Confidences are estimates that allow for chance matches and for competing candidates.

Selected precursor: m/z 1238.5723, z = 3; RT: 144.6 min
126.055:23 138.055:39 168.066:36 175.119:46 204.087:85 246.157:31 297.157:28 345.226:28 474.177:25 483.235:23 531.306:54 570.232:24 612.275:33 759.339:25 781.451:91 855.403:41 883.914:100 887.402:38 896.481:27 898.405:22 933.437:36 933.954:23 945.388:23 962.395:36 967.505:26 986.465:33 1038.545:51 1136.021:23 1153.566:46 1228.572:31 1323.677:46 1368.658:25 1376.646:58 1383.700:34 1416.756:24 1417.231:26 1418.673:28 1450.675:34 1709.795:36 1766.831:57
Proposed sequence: IAGC(cam)NAEVMPSQWEFQIGPC(cam)EGIDAGDHLWVGR(me) (35%)
Precursor neutral mass: 3712.695 Da
Peak labels: y6 781.451, y4 531.306, y2 246.157, y21^2 1228.572, y3 345.226, y7 896.481, b6-NH3 570.232

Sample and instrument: The sample comes from Dreissena rostriformis bugensis. enzyme=trypsin. Data were collected on Q Exactive HF-X.